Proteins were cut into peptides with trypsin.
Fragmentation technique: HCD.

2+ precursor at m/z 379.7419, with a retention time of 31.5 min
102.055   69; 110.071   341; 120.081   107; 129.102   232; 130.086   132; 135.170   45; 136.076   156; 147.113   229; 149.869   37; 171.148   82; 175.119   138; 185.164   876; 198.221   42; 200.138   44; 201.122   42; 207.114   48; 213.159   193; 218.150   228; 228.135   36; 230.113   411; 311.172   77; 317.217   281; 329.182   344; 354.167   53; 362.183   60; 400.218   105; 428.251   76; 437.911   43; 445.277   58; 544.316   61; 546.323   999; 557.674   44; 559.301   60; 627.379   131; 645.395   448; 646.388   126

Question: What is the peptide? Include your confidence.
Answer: IVTQVAK
Est. probability: 99%

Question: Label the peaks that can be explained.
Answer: 129.102: y(1)-H2O, 130.086: y(1)-NH3, 147.113: y(1), 185.164: a(2), 200.138: y(2)-H2O, 201.122: y(2)-NH3, 213.159: b(2), 218.150: y(2), 228.135: internal QV, 230.113: internal TQ, 311.172: internal VTQ-H2O, 317.217: y(3), 329.182: internal VTQ, 400.218: internal TQVA, 428.251: y(4)-NH3, 445.277: y(4), 546.323: y(5), 627.379: y(6)-H2O, 645.395: y(6)

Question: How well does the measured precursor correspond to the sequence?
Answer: The calculated value is m/z 379.7422, and the resulting error is -0.7 ppm.

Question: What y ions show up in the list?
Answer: y1, y2, y3, y4, y5 and y6.

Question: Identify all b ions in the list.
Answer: b2.

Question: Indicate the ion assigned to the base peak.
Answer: The signal at m/z 546.323 corresponds to y(5), namely the last 5 residues (TQVAK), charge 1+.